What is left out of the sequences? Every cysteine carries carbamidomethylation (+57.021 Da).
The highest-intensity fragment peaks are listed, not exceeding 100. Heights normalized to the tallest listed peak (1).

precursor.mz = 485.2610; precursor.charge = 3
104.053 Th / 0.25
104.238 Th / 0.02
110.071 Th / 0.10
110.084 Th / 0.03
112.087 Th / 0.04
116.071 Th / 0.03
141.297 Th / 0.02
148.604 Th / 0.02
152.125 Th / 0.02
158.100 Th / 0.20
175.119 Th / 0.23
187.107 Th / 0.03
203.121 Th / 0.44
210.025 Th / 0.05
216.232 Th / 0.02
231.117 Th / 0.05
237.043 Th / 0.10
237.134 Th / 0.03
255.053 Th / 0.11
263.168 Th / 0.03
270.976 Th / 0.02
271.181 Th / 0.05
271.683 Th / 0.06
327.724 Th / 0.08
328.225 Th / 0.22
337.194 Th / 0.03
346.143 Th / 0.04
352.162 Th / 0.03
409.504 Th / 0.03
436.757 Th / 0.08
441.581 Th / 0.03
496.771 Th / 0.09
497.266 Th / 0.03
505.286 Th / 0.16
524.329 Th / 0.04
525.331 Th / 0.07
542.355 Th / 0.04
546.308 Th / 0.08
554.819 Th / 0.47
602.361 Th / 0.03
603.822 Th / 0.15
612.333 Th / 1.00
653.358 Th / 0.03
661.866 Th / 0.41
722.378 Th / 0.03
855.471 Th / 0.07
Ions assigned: 175.119 (y_1 +R); 602.361 (y_5); 436.757 (y_7^2+ +NR); 505.286 (y_8^2+ +H); 554.819 (y_9^2+ +V); 612.333 (y_10^2+ +D); 661.866 (y_11^2+ +V); 441.581 (y_11^3+); 231.117 (b_2 +MV); 346.143 (b_3 +D); 496.771 (y_8-17^2+); 546.308 (y_9-17^2+); 603.822 (y_10-17^2+); 653.358 (y_11-17^2+); 203.121 (a_2); 237.134 (internal VH); 352.162 (internal DVH); 104.053 (imm M); 110.071 (imm H); 112.087 (imm R-17)
Peptide call: MVDVHNRNISLR
Confidence in the match: 99%
Not ruled out: none found
Modified residues: none; Calculated monoisotopic mass: 1452.7620 Da; Bonds covered: 7 of 11

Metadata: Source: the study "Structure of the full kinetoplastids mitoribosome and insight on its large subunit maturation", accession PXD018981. Species in the dataset: Leishmania tarentolae and Trypanosoma cruzi cruzi. Protease: trypsin. Acquisition was done on Q Exactive.